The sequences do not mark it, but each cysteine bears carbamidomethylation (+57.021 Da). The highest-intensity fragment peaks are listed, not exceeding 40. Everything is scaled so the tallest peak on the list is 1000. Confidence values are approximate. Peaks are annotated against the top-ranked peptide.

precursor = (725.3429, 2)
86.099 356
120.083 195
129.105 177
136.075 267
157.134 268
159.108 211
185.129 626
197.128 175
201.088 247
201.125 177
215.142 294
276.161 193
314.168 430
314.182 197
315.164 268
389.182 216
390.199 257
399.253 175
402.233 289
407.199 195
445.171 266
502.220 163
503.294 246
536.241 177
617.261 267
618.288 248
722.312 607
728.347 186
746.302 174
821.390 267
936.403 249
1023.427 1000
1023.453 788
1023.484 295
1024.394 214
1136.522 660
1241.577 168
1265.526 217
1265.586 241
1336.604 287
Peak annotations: 1023.453 -> y8 | 1136.522 -> y9 | 185.129 -> b2 | 722.312 -> y5 | 314.168 -> b3 | 86.099 -> imm. L/I | 1336.604 -> y11 | 157.134 -> a2 | 821.390 -> y6 | 445.171 -> internal WEE | 936.403 -> y7 | 201.088 -> internal AE | 1265.586 -> y10 | 389.182 -> y3-H2O | 407.199 -> y3 | 201.125 -> internal IS | 536.241 -> y4
Suggested sequence: LAEISDVWEEMK
Confidence: 0.99
Mods: none; Theoretical neutral mass: 1448.6857 Da; Intensity explained: 51%; Bonds covered: 9 of 11; Measured neutral mass: 1448.671 Da; Order taken from the database: E10-K12

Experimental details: The biological source of the sample is Homo sapiens. The sample: strain: 201B7 induced pluripotent stem cell line (passage 32); material: cell lysate tryptic digest. Proteins were cut into peptides with trypsin. The experiment used TripleTOF 5600 as its mass spectrometer.